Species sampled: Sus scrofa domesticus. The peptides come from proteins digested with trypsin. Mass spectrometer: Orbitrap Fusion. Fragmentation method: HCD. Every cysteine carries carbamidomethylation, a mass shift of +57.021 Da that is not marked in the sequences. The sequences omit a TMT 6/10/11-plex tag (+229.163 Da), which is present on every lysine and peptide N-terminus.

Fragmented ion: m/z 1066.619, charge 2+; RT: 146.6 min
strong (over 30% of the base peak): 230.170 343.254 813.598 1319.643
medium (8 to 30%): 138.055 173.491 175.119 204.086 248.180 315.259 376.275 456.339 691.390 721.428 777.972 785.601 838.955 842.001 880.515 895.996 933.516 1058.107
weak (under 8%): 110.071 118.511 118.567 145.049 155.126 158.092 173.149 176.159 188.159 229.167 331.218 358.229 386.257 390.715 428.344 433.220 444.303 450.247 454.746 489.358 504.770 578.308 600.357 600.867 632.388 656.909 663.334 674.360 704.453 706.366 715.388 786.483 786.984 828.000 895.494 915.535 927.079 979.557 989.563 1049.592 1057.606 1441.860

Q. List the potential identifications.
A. LLKPCELELQFQR
Confidence: 99%

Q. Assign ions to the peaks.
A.
whole tag	230.170
b3	813.598
y10	1319.643
b1	343.254
y1	175.119
b8(2+)	721.428
b2	456.339
a1	315.259
a3	785.601
y5	691.390
b10(2+)	842.001
b9(2+)	777.972
prec-NH3(2+)	1058.107
y11(2+)	838.955
y7	933.516
y12(2+) iso1	895.996
y12(2+)	895.494
y3	450.247
b7(2+)	656.909
b12(2+)	979.557
y3-NH3	433.220
b11(2+)	915.535
y5-NH3	674.360
y1-NH3	158.092
prec-H2O(2+)	1057.606
b8	1441.860
y4	578.308
a2	428.344

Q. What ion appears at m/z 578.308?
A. Peak m/z 578.308 -> y4: the last 4 residues (QFQR), charge 1+.